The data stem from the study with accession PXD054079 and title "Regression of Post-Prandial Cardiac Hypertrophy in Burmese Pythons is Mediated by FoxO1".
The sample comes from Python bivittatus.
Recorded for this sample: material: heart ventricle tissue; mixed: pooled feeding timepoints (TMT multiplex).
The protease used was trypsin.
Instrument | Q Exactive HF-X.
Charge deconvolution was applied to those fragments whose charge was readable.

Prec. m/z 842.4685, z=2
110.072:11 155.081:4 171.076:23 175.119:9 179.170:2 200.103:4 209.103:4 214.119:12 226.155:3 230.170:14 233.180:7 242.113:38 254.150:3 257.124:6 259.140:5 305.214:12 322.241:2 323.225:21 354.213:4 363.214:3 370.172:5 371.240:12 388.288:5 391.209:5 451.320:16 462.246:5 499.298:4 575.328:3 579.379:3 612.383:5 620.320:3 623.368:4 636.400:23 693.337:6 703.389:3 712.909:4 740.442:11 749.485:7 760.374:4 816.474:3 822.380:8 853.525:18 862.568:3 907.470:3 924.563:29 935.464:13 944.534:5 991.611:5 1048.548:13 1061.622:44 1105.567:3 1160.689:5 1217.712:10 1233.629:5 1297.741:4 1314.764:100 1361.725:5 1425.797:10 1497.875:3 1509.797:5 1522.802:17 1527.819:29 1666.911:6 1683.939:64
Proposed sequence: [Acetyl]-AGAQPGVHALQLQPVR (confidence 0.99)
Modifications: acetylation on the N-terminus | Monoisotopic mass: 1682.9216 Da | Mass error: +0.5 ppm | Share of listed intensity explained: 63% | Cleavages seen: 13 of 15 | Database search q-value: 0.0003 | Protein: 1-phosphatidylinositol 4,5-bisphosphate phosphodiesterase beta-1 (LOC103063639, A0A9F2PLS6) | Location: 2-17 | Species: Python bivittatus | Neutral mass: 1682.922 Da | Order not shown by the fragments: A1-G2, P14-V15
Ions assigned:
imm(H) 110.072
int PG 155.081
b2 171.076
y1 175.119
int AQ 200.103
int HA 209.103
a3 214.119
b3 242.113
int PGV 254.150
int GAQ 257.124
y3-NH3 354.213
b4 370.172
y3 371.240
int PGVH 391.209
int PGVHA 462.246
y4 499.298
int PGVHAL 575.328
y5 612.383
y6 740.442
b8 760.374
y7 853.525
y8 924.563
y9 1061.622
y10 1160.689
y11 1217.712
y12-NH3 1297.741
y12 1314.764
y13-NH3 1425.797
p 1683.939